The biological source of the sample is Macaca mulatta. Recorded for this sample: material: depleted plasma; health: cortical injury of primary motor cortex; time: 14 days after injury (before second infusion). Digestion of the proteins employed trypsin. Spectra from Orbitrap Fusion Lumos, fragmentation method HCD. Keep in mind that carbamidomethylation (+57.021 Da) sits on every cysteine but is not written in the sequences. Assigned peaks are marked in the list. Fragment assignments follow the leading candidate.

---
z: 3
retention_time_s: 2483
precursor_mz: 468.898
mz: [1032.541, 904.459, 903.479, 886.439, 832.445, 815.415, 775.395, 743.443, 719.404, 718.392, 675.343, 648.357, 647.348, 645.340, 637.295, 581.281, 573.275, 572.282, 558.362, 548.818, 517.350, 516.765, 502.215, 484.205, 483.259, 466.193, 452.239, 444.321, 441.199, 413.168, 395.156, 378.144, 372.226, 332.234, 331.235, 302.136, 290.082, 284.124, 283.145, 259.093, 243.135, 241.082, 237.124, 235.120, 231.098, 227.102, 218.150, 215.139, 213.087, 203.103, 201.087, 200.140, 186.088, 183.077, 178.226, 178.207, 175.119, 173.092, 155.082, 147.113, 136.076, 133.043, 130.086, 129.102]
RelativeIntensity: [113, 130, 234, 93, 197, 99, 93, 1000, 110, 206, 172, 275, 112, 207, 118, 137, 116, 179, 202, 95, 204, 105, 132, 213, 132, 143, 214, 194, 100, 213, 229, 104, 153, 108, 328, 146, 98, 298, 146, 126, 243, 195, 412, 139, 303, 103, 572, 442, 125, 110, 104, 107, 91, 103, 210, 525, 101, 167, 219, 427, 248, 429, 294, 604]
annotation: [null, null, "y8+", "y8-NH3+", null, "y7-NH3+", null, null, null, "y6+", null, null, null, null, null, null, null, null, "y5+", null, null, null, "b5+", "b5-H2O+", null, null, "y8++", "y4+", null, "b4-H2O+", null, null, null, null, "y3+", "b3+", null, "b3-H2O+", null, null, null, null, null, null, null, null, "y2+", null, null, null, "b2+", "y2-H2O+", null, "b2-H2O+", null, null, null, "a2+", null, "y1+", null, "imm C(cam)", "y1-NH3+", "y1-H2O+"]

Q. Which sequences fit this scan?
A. EATEAANCNLLAK
Confidence: 99%

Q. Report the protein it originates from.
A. Alpha-2-HS-glycoprotein (EGK_11811, G7MJ30), residues 213 to 225 (shared; other genes: 1).

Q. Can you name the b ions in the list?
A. b2, b3 and b5.

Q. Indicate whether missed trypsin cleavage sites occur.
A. The peptide contains none.